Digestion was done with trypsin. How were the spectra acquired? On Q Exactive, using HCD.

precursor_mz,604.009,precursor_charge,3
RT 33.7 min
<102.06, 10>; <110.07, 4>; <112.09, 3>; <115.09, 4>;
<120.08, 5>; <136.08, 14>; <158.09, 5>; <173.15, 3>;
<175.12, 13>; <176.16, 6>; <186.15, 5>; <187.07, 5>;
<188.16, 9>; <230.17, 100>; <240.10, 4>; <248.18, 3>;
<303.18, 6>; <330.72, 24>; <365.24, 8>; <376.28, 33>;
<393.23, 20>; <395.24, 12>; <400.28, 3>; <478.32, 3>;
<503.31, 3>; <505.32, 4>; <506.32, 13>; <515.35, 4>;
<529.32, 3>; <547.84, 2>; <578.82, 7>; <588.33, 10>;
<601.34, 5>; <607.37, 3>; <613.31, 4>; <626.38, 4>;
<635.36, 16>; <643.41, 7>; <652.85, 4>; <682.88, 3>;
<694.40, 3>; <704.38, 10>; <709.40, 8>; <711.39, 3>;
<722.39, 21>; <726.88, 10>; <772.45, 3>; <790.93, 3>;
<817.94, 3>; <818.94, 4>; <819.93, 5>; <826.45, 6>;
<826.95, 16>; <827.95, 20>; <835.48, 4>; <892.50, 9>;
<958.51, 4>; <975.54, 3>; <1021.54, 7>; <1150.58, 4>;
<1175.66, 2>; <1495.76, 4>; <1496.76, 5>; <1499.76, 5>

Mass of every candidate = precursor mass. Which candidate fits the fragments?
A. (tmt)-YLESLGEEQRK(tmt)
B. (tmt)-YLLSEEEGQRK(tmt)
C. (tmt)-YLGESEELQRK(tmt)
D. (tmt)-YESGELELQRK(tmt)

Option A.

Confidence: almost certain
Identified fragments: 376.28 (y1); 330.72 (y3++); 395.24 (y4++); 975.54 (y6); 1175.66 (y8); 588.33 (y8++); 652.85 (y9++); 709.40 (y10++); 393.23 (b1); 506.32 (b2); 635.36 (b3); 722.39 (b4); 835.48 (b5); 892.50 (b6); 1021.54 (b7); 1150.58 (b8); 515.35 (y2-NH3); 643.41 (y3-NH3); 772.45 (y4-NH3); 958.51 (y6-NH3); 704.38 (b4-H2O); 365.24 (a1); 478.32 (a2); 607.37 (a3); 694.40 (a4); 187.07 (int. GE); 102.06 (E immonium); 112.09 (R-NH3 immonium); 136.08 (Y immonium); 230.17 (tag ion)